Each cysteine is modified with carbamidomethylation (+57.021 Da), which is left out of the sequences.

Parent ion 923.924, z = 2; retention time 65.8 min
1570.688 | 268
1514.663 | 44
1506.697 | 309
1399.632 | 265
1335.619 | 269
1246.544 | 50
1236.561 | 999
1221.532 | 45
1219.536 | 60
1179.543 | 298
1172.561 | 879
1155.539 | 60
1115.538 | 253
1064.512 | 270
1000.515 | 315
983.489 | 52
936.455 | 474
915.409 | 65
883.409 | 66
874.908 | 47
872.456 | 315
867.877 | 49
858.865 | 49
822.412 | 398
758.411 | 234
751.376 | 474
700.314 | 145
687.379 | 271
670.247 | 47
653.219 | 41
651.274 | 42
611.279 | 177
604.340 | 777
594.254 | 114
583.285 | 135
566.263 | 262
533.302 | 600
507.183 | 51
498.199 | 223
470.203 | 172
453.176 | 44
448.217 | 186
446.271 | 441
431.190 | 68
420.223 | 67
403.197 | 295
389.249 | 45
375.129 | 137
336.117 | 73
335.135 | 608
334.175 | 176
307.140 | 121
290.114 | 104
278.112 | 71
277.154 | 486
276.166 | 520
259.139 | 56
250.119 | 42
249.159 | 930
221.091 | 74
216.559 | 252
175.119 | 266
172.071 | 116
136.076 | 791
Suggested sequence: IYGNYGDQNAM[Oxidation]ASGITR (confidence 0.85) / IYGNYGDQNAM[Oxidation]ASGLTR (confidence 0.10)
Modified residues: oxidation on M11; Calculated mass: 1845.8316 Da; Intensity explained: 90%; Cleavages seen: 15 of 16; Measured neutral mass: 1845.833 Da
Assignments for the first candidate: {"Imm-Y": 136.08, "int. GN": 172.07, "y1": 175.12, "int. YG": 221.09, "a2": 249.16, "int. NY-CO": 250.12, "y2": 276.17, "b2": 277.15, "int. NY": 278.11, "int. AM[Oxidation]A": 290.11, "b3": 334.18, "int. YGN": 335.14, "int. YGD": 336.12, "y3": 389.25, "y8-NH3++": 403.20, "a4": 420.22, "b4-NH3": 431.19, "y4": 446.27, "b4": 448.22, "int. YGNY": 498.20, "y5": 533.30, "a5": 583.29, "b5-NH3": 594.25, "y6": 604.34, "b5": 611.28, "b6-NH3": 651.27, "y7-CH4SO": 687.38, "y13++": 700.31, "y7": 751.38, "y8-CH4SO": 758.41, "y8": 822.41, "y16-NH3++": 858.87, "y9-CH4SO": 872.46, "precursor-NH3++": 915.41, "y9": 936.46, "y10-CH4SO": 1000.52, "y10": 1064.51, "y11-CH4SO": 1115.54, "y12-CH4SO": 1172.56, "y11": 1179.54, "y12-NH3": 1219.54, "y12": 1236.56, "y13-CH4SO": 1335.62, "y13": 1399.63, "y15-CH4SO": 1506.70, "y15": 1570.69}

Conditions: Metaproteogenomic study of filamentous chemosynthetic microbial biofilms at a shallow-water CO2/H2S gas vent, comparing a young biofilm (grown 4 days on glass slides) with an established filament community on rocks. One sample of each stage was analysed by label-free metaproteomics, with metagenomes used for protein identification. The sample: organism: microbial mat metagenome (Epsilon- and Gammaproteobacteria); material: filamentous microbial biofilm; setting: shallow-water marine gas vent, about 3 m depth; extract: total protein, Laemmli buffer and urea, in-gel trypsin digest; method: label-free nanoLC-MS/MS, C18, Q Exactive HF, data-dependent acquisition. Proteins were cut into peptides with trypsin.